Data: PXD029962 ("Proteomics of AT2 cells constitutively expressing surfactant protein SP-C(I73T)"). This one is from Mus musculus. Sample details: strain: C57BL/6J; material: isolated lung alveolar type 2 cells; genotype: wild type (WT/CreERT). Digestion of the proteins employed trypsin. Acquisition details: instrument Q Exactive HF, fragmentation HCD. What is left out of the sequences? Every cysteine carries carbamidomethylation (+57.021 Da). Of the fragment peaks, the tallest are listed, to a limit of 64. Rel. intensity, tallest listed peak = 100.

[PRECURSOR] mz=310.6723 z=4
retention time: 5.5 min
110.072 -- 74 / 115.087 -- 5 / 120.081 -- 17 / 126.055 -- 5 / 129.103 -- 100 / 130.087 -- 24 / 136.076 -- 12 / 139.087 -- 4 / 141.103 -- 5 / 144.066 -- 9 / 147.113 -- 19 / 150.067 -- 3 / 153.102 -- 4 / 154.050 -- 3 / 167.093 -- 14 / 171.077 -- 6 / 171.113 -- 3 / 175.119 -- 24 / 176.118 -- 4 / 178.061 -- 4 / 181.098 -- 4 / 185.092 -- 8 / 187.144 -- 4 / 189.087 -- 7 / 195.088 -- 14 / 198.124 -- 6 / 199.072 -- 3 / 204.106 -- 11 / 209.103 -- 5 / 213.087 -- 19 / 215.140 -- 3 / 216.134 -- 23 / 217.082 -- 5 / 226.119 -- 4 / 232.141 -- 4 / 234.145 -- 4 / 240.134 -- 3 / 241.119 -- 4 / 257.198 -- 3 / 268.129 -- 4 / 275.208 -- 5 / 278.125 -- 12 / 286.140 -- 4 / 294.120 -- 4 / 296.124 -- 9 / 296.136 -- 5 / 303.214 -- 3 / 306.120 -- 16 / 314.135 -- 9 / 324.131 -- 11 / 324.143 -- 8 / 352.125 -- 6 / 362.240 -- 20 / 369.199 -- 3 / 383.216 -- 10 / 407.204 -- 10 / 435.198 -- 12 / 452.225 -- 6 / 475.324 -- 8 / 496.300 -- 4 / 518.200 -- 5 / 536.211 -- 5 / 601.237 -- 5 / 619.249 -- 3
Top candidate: KEGHPDTLSKK
Probability correct: 90%
Elemental formula: C53H90N16O18
Error: -1.5 ppm
Matched intensity: 50%
Backbone bonds with an ion: 5 of 10
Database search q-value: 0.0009
Protein: Protein S100-A9 (S100a9, P31725)
Organism: Mus musculus
Precursor neutral mass: 1238.660 Da
Fragment matches: 110.072 -> immonium H | 129.103 -> y1-H2O | 130.087 -> y1-NH3 | 147.113 -> y1 | 240.134 -> b2-H2O | 241.119 -> b2-NH3 | 257.198 -> y2-H2O | 275.208 -> y2 | 296.124 -> int PDT-H2O | 306.120 -> int EGH-H2O | 314.135 -> int PDT | 324.131 -> int EGH | 324.143 -> b6-NH3 2+ | 362.240 -> y3 | 435.198 -> b4-NH3 | 452.225 -> b4 | 475.324 -> y4